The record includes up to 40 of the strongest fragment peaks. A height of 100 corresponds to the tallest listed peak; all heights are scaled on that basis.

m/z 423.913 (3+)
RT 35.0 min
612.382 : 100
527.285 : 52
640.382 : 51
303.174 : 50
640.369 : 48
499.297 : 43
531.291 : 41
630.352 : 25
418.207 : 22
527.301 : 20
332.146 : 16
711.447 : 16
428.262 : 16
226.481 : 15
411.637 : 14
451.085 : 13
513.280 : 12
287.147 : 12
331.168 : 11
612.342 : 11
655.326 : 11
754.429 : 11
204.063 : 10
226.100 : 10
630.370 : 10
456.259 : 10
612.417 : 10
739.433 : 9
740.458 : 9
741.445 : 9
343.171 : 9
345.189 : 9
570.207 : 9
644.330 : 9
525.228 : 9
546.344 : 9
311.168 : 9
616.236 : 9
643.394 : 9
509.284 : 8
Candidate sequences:
1. RGELALVLDGAR (confident)
Modified residues: none
Formula: C54H96N18O17
Backbone bonds with an ion: 7 of 11
Species: Caulobacter vibrioides
Measured neutral mass: 1268.717 Da
Identified fragments:
- y3+, 303.17
- y4+, 418.21
- y5+, 531.29
- y6+, 630.35
- b3+, 343.17
- b4+, 456.26
- b5+, 527.30
- b6+, 640.38
- b7+, 739.43
- y5-H2O+, 513.28
- y6-H2O+, 612.34
- b5-H2O+, 509.28
- a4+, 428.26
- a5+, 499.30
- a6+, 612.38

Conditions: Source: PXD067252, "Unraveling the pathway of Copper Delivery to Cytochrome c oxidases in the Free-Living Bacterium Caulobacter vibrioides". The sample is from Caulobacter vibrioides NA1000. Conditions of this sample: strain: NA1000; material: whole cells. The protein sample was treated with trypsin for digestion. The mass spectrometer used for acquisition was timsTOF Pro.